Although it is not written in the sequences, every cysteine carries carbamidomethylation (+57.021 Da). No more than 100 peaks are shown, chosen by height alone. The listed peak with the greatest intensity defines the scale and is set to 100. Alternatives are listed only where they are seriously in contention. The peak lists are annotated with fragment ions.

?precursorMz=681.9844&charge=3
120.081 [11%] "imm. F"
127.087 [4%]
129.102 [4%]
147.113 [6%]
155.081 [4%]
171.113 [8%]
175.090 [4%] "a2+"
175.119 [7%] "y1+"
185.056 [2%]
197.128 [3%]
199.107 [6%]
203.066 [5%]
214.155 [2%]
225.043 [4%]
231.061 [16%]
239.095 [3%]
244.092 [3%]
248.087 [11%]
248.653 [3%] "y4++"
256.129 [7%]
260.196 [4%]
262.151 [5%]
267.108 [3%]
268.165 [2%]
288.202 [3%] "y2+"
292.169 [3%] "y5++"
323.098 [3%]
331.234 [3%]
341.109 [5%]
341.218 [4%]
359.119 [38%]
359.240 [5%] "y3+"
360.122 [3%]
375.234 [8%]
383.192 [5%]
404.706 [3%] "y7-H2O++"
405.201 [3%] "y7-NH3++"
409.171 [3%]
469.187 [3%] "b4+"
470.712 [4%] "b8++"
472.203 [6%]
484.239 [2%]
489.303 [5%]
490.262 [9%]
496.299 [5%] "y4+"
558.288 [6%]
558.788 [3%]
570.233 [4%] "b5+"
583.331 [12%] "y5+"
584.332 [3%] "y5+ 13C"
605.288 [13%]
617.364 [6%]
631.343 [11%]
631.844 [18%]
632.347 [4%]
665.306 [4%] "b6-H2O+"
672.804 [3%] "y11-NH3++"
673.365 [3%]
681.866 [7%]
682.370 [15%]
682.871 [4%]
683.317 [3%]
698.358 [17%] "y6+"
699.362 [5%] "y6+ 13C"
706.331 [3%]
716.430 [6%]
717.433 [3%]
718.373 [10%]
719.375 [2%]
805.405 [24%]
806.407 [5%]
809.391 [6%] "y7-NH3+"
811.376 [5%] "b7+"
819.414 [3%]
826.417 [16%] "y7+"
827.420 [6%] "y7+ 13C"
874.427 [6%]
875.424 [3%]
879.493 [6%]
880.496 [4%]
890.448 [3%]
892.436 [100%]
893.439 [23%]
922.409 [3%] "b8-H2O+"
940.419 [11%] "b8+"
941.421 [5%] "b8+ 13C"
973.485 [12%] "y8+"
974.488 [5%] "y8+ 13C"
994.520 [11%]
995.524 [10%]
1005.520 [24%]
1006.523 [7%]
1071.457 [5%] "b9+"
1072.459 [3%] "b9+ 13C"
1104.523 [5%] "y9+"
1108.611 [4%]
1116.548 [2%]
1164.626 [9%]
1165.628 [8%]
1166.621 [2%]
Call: AMEHTIQEMFQDSHALR (confident)
Mass error: +0.6 ppm; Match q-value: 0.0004

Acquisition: Proteolysis was carried out with trypsin. These spectra were measured on Orbitrap Fusion.